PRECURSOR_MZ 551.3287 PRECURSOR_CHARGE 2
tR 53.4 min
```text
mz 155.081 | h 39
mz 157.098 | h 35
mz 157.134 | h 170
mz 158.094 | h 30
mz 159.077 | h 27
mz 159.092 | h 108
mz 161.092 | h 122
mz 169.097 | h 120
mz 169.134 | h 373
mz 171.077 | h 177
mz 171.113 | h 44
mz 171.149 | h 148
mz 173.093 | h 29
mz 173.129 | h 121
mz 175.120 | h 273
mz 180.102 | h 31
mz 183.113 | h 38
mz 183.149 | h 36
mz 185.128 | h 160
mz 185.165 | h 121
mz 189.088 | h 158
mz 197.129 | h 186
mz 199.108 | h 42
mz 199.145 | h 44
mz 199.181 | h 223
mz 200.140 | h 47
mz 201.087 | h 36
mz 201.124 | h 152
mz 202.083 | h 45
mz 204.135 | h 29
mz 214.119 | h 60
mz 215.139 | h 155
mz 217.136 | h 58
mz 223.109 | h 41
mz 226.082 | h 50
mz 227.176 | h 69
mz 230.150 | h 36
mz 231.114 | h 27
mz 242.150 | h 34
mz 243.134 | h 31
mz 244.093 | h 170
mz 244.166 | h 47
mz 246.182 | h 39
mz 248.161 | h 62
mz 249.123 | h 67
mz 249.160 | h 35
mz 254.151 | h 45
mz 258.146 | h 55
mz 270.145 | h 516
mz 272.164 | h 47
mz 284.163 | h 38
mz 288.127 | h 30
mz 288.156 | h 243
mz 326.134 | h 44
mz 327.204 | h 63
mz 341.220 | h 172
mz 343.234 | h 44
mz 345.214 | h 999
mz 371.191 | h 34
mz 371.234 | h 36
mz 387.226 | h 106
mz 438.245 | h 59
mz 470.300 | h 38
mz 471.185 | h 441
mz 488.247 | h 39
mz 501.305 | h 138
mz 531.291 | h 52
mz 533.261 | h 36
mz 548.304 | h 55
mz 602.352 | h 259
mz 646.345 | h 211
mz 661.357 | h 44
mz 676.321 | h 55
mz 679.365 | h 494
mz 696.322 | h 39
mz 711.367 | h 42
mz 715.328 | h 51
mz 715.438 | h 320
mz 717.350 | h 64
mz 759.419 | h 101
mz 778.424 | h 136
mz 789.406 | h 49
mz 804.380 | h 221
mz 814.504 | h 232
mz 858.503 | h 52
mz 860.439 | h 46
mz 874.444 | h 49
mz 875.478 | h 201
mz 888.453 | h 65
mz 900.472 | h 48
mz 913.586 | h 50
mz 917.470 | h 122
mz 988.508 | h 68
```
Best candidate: STVVITGVPTK [almost certain, 99%]
PTMs: none; Precursor mass error: -1.2 ppm; Explained intensity: 34%; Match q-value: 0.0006
Peak identities: 345.214 = y3; 270.145 = b3-H2O; 715.438 = y7; 602.352 = y6; 288.156 = b3; 814.504 = y8; 171.077 = b2-H2O; 189.088 = b2; 501.305 = y5; 161.092 = a2; 387.226 = b4; 327.204 = y3-H2O; 248.161 = y2; 258.146 = internal TGV; 272.164 = internal ITG; 254.151 = internal GVP; 230.150 = y2-H2O; 242.150 = y5-H2O++

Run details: Recorded for this sample: organism: Thalassiosira pseudonana; strain: CCMP1335; material: whole cells; treatment: cobalt added (no zinc); time: log phase; medium: EDTA-buffered trace metal seawater medium. The protein sample was treated with trypsin for digestion. Measurements were performed with Q Exactive as the instrument.